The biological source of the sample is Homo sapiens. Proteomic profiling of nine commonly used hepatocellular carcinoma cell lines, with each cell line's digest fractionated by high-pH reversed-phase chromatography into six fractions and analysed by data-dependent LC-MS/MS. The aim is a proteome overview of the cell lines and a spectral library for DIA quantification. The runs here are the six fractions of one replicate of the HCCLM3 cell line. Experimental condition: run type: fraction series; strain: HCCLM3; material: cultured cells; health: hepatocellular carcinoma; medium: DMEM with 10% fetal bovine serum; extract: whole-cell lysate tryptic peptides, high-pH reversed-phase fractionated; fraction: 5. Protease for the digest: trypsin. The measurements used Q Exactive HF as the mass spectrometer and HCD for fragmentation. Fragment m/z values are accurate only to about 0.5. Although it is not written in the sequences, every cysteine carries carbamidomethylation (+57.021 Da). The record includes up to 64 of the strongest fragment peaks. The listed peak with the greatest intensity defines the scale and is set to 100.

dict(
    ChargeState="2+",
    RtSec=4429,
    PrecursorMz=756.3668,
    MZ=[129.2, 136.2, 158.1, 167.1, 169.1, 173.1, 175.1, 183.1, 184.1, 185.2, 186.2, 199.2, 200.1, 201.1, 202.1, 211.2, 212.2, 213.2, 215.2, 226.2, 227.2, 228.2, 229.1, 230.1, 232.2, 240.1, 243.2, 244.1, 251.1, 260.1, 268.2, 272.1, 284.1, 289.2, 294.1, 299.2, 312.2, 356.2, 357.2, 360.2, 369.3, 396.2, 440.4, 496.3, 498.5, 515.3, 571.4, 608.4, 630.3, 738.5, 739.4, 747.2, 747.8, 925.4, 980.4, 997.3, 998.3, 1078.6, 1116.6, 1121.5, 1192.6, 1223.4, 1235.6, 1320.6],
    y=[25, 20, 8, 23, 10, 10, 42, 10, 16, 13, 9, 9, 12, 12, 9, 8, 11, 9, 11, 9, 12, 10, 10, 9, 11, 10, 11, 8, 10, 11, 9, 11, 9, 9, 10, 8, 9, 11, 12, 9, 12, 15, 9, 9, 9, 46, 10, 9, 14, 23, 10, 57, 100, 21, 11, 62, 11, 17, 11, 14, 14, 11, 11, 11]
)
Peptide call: no confident match